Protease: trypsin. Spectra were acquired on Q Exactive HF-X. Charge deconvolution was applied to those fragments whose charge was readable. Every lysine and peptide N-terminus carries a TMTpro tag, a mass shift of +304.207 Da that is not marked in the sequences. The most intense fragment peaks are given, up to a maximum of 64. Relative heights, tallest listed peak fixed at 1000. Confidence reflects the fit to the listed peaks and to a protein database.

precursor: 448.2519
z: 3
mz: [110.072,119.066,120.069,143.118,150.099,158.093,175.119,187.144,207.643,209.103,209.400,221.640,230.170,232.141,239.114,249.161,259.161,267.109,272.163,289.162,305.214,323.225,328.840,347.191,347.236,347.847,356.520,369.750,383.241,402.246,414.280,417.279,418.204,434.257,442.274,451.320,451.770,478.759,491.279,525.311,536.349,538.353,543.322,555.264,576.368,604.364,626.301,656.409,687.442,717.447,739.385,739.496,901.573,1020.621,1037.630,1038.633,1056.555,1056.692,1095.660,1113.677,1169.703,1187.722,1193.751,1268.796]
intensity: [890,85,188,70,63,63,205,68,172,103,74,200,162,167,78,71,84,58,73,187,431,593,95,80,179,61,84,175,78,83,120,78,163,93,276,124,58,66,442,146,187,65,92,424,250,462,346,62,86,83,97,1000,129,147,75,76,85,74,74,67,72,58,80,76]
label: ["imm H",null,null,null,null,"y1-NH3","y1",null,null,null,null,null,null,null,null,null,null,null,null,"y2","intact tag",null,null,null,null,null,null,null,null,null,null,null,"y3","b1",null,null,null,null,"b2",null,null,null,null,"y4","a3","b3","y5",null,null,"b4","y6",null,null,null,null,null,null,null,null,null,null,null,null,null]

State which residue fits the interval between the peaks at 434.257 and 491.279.
The gap comes to 57.022. The residue that fits is glycine (G), residue mass 57.021.

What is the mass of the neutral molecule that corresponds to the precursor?
1341.734 Da, which is the difference m/z − 1.00728 multiplied by 3.

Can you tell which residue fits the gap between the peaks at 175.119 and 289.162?
The spacing of 114.043 matches asparagine (N), whose residue mass is 114.043.

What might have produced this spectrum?
EGLIAHENR - 0.99

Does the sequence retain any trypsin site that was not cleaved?
Zero missed sites.

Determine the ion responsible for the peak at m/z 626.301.
The signal at m/z 626.301 corresponds to y5, namely the last 5 residues (AHENR), charge 1+.